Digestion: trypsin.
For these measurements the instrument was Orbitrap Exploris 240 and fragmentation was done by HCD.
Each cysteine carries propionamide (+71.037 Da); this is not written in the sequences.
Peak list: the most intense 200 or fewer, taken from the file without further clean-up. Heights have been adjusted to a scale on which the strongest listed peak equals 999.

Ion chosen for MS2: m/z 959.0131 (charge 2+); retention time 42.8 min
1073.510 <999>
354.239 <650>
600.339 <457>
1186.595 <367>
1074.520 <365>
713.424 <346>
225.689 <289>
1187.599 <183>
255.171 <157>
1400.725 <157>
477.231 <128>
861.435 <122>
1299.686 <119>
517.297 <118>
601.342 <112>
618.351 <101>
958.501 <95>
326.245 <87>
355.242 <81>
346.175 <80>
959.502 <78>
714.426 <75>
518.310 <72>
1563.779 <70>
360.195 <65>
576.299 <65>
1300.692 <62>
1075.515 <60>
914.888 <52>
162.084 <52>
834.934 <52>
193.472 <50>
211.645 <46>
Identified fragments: 477.231 [y5] | 576.299 [y6] | 861.435 [y9] | 1073.510 [y11] | 1186.595 [y12] | 1299.686 [y13] | 1400.725 [y14] | 1563.779 [y15] | 255.171 [b2] | 354.239 [b3] | 517.297 [b4] | 618.351 [b5] | 600.339 [b5-H2O] | 713.424 [b6-H2O] | 326.245 [a3] | 355.242 [b3 isotope] | 601.342 [b5-H2O isotope] | 714.426 [b6-H2O isotope] | 1074.520 [y11 isotope] | 1075.515 [y11 2nd isotope] | 1187.599 [y12 isotope] | 1300.692 [y13 isotope]
Rank 1: [+27.9949]-LLVYTILPDGEVVGDSAK
Assignment confidence: highly likely
Other possibilities: -
Modified residues: formylation on the N-terminus
Formula: C87H141N19O29
Error: -1.4 ppm
Intensity explained: 84%
Bond coverage: 9 of 17
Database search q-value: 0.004
Order not fixed by the main ion series: L1-L2, P8-D9, G10-V12, G14-K18